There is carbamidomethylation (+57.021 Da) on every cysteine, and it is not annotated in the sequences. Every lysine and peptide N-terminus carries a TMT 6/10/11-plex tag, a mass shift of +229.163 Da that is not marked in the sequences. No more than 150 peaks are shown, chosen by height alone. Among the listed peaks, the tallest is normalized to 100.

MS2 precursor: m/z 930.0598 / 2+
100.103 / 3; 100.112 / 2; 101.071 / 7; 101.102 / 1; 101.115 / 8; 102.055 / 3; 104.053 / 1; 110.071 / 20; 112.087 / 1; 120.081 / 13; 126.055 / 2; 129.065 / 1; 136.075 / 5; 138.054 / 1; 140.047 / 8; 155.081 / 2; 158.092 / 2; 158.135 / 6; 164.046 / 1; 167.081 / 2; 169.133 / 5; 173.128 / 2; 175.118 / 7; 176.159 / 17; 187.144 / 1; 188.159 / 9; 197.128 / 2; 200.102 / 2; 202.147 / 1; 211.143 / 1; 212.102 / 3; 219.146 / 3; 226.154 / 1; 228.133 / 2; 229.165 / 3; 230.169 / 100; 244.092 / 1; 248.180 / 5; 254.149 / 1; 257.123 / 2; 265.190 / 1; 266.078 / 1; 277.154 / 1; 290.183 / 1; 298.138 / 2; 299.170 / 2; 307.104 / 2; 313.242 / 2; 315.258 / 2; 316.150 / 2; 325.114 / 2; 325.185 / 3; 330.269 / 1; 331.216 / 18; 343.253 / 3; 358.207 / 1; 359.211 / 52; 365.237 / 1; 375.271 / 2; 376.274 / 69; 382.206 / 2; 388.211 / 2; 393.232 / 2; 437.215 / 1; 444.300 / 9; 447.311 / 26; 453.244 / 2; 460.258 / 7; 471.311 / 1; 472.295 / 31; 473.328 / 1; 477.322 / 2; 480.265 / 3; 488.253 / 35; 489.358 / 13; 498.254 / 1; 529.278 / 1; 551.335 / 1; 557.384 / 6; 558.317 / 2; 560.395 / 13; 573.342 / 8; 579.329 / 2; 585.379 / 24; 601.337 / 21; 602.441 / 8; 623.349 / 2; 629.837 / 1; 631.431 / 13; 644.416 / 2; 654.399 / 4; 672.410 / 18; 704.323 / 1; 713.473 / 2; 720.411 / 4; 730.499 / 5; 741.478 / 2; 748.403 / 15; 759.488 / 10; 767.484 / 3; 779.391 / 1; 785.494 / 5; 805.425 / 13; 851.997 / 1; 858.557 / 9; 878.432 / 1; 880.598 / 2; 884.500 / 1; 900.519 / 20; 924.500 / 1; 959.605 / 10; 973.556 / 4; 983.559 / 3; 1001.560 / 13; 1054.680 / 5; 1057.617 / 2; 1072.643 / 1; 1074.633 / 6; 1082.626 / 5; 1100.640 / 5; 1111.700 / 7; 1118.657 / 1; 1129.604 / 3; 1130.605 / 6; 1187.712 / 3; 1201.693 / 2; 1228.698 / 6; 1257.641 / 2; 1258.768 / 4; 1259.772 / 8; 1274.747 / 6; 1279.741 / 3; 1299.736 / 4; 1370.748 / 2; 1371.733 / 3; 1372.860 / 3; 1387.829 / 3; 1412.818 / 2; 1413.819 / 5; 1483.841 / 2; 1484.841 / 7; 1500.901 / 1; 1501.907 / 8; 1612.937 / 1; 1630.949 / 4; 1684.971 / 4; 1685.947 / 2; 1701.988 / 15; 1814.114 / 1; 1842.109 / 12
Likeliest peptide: ELLSLDTVQALAK
Conf.: fairly confident
Lower-ranked matches: nothing close
Mods: only the fixed ones
Molecular formula: C78[13C]8H149N17[15N]2O25
Matched intensity: 53%
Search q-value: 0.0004
Source protein: Armadillo repeat-containing protein 2 (NEMVEDRAFT_v1g10901, A7SU01)
Residues: 104-116
Organism: Nematostella vectensis
Measured neutral mass: 1858.105 Da
Residues whose order the peaks leave open: none
Explained peaks: 101.071 is imm(Q); 102.055 is imm(E); 200.102 is internal QA; 228.133 is internal VQ; 230.169 is whole tag; 298.138 is internal SLD-H2O; 299.170 is internal VQA; 316.150 is internal SLD; 331.216 is a1+; 359.211 is b1+; 376.274 is y1+; 444.300 is a2+; 447.311 is y2+; 472.295 is b2+; 557.384 is a3+; 560.395 is y3+; 585.379 is b3+; 631.431 is y4+; 644.416 is a4+; 654.399 is b4-H2O+; 672.410 is b4+; 759.488 is y5+; 767.484 is b5-H2O+; 785.494 is b5+; 858.557 is y6+; 900.519 is b6+; 959.605 is y7+; 983.559 is b7-H2O+; 1001.560 is b7+; 1072.643 is a8+; 1074.633 is y8+; 1082.626 is b8-H2O+; 1100.640 is b8+; 1187.712 is y9+; 1228.698 is b9+; 1274.747 is y10+; 1299.736 is b10+; 1387.829 is y11+; 1412.818 is b11+; 1483.841 is b12+; 1500.901 is y12+

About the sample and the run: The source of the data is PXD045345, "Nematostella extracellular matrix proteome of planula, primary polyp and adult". The biological source of the sample is Nematostella vectensis. Conditions of this sample: material: decellularized mesoglea (extracellular matrix). Proteins were proteolysed with trypsin. The measurements were made on Q Exactive.